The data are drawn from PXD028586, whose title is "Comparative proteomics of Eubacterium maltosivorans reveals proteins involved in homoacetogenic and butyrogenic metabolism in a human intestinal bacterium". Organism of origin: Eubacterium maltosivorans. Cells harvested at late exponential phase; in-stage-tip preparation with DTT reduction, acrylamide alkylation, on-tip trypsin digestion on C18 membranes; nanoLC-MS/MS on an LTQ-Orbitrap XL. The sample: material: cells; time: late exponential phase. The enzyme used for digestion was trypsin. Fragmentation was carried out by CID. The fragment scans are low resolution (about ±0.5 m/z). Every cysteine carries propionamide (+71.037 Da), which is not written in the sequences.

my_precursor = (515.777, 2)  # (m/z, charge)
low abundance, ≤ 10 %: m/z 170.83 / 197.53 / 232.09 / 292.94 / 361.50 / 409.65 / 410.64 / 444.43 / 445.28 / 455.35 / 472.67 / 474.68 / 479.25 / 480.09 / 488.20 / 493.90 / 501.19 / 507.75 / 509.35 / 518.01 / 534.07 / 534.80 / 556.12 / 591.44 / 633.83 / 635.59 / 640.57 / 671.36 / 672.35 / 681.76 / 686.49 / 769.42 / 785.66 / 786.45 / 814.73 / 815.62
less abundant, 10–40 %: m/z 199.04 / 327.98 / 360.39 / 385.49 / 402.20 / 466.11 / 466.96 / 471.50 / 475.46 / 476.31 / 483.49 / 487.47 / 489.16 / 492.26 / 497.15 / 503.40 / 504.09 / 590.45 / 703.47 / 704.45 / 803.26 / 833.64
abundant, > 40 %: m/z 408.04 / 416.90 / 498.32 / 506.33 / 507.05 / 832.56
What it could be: {"VVEIDDKGR": "firm, 99%"}
Modifications: none
Bonds covered: 5 of 8
Source protein: Polyribonucleotide nucleotidyltransferase (pnp, A0A4P9C4Q7)
Protein positions: 672-680
Species: Eubacterium maltosivorans
Neutral mass: 1029.539 Da
Residues whose order the peaks leave open: K7-R9
Assignments: 360.39 = y3, 361.50 = y3 isotope, 416.90 = y7 2+, 475.46 = y4, 507.05 = p-H2O 2+, 590.45 = y5, 591.44 = y5 isotope, 671.36 = b6, 686.49 = y6-NH3, 703.47 = y6, 704.45 = y6 isotope, 832.56 = y7, 833.64 = y7 isotope